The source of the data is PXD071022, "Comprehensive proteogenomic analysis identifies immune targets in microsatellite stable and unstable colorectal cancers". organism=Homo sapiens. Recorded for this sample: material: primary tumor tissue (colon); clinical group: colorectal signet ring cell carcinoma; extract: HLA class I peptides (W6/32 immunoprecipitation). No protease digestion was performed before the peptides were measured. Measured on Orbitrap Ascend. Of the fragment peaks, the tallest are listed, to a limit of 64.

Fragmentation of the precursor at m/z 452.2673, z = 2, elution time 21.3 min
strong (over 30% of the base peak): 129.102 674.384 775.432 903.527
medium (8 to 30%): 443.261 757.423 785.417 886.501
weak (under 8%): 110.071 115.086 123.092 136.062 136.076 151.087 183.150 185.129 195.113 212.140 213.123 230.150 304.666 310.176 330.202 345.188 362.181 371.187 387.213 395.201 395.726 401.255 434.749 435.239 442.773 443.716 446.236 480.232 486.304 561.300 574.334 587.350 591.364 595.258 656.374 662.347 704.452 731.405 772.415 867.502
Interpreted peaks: 330.202 = y3 +PTL, 486.304 = y4 +R, 587.350 = y5 +T, 674.384 = y6 +S, 775.432 = y7 +T, 230.150 = b2 +KT, 574.334 = b5 +STR, 656.374 = y6-H2O, 757.423 = y7-H2O, 212.140 = b2-H2O, 213.123 = b2-NH3, 443.261 = parent-H2O++, 903.527 = parent, 345.188 = STR internal, 446.236 = TSTR internal
Proposed peptide: KTSTRPTL
Conf.: 99%
Runners-up: none
Precursor mass error: +1.7 ppm | Cleavages seen: 5 of 7 | From protein: Metalloprotease TIKI1 (TRABD2A, Q86V40) | Location: 366-373 | Precursor neutral mass: 902.520 Da